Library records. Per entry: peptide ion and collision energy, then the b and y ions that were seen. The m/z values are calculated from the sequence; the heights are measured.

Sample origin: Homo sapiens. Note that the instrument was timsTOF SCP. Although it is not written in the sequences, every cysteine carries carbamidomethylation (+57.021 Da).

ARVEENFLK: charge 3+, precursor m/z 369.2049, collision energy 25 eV
- mz=699.342, intensity=63, ion=b6
- mz=650.351, intensity=53, ion=y5
- mz=585.299, intensity=57, ion=b5
- mz=521.308, intensity=33, ion=y4
- mz=456.257, intensity=100, ion=b4
- mz=407.265, intensity=53, ion=y3
- mz=327.214, intensity=98, ion=b3
- mz=261.158, intensity=76, ion=y4 2+
- mz=260.197, intensity=94, ion=y2
- mz=228.146, intensity=49, ion=b2

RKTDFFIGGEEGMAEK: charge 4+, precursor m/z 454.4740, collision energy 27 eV
- mz=1167.535, intensity=17, ion=y11
- mz=908.499, intensity=34, ion=b7
- mz=795.415, intensity=53, ion=b6
- mz=793.340, intensity=14, ion=y7
- mz=664.297, intensity=56, ion=y6
- mz=648.346, intensity=82, ion=b5
- mz=576.296, intensity=55, ion=b10 2+
- mz=535.254, intensity=66, ion=y5
- mz=501.278, intensity=38, ion=b4
- mz=483.264, intensity=100, ion=b8 2+
- mz=478.233, intensity=49, ion=y4
- mz=454.753, intensity=71, ion=b7 2+
- mz=398.211, intensity=73, ion=b6 2+
- mz=347.193, intensity=69, ion=y3
- mz=276.155, intensity=71, ion=y2

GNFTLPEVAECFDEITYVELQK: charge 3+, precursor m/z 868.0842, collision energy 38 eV
- mz=1544.730, intensity=24, ion=y12
- mz=1122.604, intensity=12, ion=y9
- mz=1092.032, intensity=47, ion=y18 2+
- mz=1035.490, intensity=83, ion=y17 2+
- mz=993.562, intensity=12, ion=y8
- mz=929.473, intensity=45, ion=b9
- mz=880.477, intensity=82, ion=y7
- mz=858.436, intensity=39, ion=b8
- mz=837.390, intensity=20, ion=y13 2+
- mz=779.430, intensity=48, ion=y6
- mz=759.367, intensity=32, ion=b7
- mz=616.366, intensity=45, ion=y5
- mz=533.272, intensity=50, ion=b5
- mz=517.298, intensity=100, ion=y4
- mz=440.742, intensity=34, ion=y7 2+
- mz=420.188, intensity=60, ion=b4
- mz=388.255, intensity=59, ion=y3
- mz=319.140, intensity=62, ion=b3
- mz=275.171, intensity=47, ion=y2

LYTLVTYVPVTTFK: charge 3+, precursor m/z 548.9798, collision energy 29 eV
- mz=854.466, intensity=30, ion=b7
- mz=692.398, intensity=60, ion=y6
- mz=691.403, intensity=78, ion=b6
- mz=595.345, intensity=24, ion=y5
- mz=590.355, intensity=7, ion=b5
- mz=496.277, intensity=32, ion=y4
- mz=491.286, intensity=84, ion=b4
- mz=395.229, intensity=90, ion=y3
- mz=346.703, intensity=100, ion=y6 2+
- mz=298.176, intensity=53, ion=y5 2+
- mz=294.181, intensity=47, ion=y2

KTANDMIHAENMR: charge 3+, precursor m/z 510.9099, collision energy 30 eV
- mz=1230.535, intensity=10, ion=y10
- mz=1116.492, intensity=7, ion=y9
- mz=1001.466, intensity=17, ion=y8
- mz=911.440, intensity=4, ion=b8
- mz=870.425, intensity=37, ion=y7
- mz=774.381, intensity=18, ion=b7
- mz=757.341, intensity=100, ion=y6
- mz=701.814, intensity=45, ion=y12 2+
- mz=661.297, intensity=26, ion=b6
- mz=651.290, intensity=25, ion=y11 2+
- mz=620.282, intensity=35, ion=y5
- mz=615.771, intensity=34, ion=y10 2+
- mz=613.285, intensity=18, ion=b11 2+
- mz=558.750, intensity=27, ion=y9 2+
- mz=549.245, intensity=82, ion=y4
- mz=530.257, intensity=22, ion=b5
- mz=501.236, intensity=45, ion=y8 2+
- mz=456.224, intensity=10, ion=b8 2+
- mz=435.716, intensity=16, ion=y7 2+
- mz=420.202, intensity=13, ion=y3
- mz=415.230, intensity=10, ion=b4
- mz=379.174, intensity=55, ion=y6 2+
- mz=331.152, intensity=16, ion=b6 2+
- mz=301.187, intensity=5, ion=b3

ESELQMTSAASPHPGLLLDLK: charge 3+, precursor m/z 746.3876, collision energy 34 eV
- mz=889.977, intensity=25, ion=y17 2+
- mz=825.948, intensity=60, ion=y16 2+
- mz=819.355, intensity=34, ion=b7
- mz=760.428, intensity=100, ion=y15 2+
- mz=718.308, intensity=33, ion=b6
- mz=587.267, intensity=54, ion=b5
- mz=503.308, intensity=86, ion=y9 2+
- mz=459.209, intensity=57, ion=b4
- mz=346.124, intensity=71, ion=b3

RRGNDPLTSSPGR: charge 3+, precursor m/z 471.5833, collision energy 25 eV
- mz=910.485, intensity=15, ion=b8
- mz=814.442, intensity=48, ion=y8
- mz=717.389, intensity=26, ion=y7
- mz=628.821, intensity=35, ion=y12 2+
- mz=604.305, intensity=17, ion=y6
- mz=599.301, intensity=40, ion=b5
- mz=503.257, intensity=19, ion=y5
- mz=499.262, intensity=39, ion=b9 2+
- mz=465.238, intensity=23, ion=y9 2+
- mz=348.680, intensity=42, ion=b6 2+
- mz=329.193, intensity=47, ion=y3
- mz=300.154, intensity=100, ion=b5 2+